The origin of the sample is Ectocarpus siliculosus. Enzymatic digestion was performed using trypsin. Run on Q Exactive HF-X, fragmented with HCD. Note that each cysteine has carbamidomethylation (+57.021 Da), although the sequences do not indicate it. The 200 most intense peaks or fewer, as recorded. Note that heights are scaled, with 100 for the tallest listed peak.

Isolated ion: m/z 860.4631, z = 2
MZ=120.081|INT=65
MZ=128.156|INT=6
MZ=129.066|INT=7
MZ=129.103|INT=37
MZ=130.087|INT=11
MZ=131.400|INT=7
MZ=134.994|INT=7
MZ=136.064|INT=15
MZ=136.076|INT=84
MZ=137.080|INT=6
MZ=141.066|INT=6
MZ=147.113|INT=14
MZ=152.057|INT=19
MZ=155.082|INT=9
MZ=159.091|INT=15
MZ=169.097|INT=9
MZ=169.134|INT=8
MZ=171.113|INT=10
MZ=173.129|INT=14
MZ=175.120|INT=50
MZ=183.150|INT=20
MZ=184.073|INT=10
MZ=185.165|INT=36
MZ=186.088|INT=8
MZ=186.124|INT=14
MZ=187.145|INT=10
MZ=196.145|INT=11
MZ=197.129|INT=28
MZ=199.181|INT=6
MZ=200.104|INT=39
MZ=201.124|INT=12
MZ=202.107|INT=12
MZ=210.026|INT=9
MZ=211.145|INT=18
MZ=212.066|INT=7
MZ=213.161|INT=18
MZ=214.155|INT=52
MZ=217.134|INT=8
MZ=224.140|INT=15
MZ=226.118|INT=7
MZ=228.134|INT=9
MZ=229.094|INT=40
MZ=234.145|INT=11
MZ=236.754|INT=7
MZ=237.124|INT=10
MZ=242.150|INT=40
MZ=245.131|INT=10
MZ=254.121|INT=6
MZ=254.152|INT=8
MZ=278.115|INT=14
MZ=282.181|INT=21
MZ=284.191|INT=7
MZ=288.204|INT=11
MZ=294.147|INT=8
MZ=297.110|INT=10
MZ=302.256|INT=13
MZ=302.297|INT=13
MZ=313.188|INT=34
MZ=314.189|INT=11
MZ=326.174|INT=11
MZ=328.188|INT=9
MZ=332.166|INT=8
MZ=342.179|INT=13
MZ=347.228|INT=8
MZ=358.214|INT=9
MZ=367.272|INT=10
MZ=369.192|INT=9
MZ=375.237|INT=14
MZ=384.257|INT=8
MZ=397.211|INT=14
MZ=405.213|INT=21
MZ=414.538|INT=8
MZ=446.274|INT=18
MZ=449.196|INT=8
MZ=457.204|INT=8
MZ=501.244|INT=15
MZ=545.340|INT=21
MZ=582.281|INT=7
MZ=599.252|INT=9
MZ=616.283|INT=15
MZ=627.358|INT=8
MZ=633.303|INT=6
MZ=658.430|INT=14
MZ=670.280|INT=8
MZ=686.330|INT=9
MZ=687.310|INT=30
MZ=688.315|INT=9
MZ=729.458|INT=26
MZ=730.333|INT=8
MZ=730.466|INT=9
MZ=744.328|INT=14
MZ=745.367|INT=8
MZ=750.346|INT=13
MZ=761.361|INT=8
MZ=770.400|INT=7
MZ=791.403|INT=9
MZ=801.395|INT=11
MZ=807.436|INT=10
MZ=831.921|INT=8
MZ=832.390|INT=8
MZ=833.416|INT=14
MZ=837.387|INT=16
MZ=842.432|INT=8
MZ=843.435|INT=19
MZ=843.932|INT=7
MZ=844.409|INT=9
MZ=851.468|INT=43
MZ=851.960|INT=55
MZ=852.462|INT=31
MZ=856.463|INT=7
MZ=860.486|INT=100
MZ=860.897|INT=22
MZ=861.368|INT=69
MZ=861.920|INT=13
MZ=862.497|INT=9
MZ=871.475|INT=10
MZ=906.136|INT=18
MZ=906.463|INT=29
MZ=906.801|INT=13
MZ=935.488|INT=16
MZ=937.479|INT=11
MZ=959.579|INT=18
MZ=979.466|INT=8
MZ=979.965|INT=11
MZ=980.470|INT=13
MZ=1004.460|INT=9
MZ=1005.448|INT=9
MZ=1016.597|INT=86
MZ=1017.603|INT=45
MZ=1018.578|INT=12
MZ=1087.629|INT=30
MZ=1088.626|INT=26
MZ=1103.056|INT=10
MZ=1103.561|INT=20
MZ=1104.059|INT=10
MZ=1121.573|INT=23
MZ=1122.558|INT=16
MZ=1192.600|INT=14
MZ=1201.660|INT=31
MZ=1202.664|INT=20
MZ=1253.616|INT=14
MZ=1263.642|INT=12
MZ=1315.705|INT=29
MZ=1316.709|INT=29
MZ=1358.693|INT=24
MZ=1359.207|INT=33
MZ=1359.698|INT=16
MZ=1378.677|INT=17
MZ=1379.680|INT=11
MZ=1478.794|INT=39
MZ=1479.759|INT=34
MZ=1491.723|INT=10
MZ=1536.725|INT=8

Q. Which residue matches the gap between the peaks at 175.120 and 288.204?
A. The residue matching the gap of 113.084 is leucine or isoleucine (L/I), residue mass 113.084.

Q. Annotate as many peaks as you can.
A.
y1 175.120
y2 288.204
y3 375.237
y4 446.274
y5 545.340
y6 658.430
y7 729.458
y9 959.579
y10 1016.597
y11 1087.629
y12 1201.660
y13 1315.705
y14 1478.794
b2 242.150
b3 405.213
b5 633.303
b7 761.361
y3-17 358.214
b2-18 224.140
b4-18 501.244
b5-17 616.283
b6-18 686.330
b6-17 687.310
b7-17 744.328
b8-18 842.432
a2 214.155
precursor-18^2 851.468
precursor-17^2 851.960
internal-AG 129.066
internal-VA 171.113
internal-SL-28 173.129
internal-LV-28 185.165
internal-NA 186.088
internal-SL 201.124
internal-LV 213.161
internal-AGV 228.134
internal-NN 229.094
internal-YN 278.115
internal-NAGV 342.179
immonium Y 136.076
immonium Y+i 137.080
b6-17+i 688.315
y7+i 730.466
precursor-17^2+i 852.462
y10+i 1017.603
y11+i 1088.626
y12+i 1202.664
y13+i 1316.709

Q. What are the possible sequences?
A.
#1 QLYNNAGVMALVASLR - 99%

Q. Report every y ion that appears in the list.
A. y1, y2, y3, y4, y5, y6, y7, y9, y10, y11, y12, y13 and y14.